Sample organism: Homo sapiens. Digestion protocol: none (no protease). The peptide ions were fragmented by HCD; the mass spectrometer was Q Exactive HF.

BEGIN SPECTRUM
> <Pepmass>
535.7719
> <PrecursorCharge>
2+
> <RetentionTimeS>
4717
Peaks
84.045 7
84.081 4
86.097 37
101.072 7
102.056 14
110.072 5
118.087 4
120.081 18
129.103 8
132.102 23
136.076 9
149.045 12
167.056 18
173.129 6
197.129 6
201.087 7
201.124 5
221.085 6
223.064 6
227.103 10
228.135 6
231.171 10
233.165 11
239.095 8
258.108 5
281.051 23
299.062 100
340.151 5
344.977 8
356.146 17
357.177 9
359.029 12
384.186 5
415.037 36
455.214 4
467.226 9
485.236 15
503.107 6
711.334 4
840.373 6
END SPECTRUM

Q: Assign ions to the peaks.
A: y1+ +L 132.102, y2+ +V 231.171, b2+ +QE 258.108, b3+ +V 357.177, b4+ +Q 485.236, b6+ +PE 711.334, b7+ +E 840.373, b3-NH3+ 340.151, b4-H2O+ 467.226, a1+ 101.072, internal-PEE 356.146, internal-PEEV 455.214, immonium E-H2O 84.045, immonium L/I 86.097, immonium E 102.056

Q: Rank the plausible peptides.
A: QEVQPEEVL, probability 0.98

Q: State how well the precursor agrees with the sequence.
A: m/z calculated: 535.7719. Resulting error: +0.1 ppm.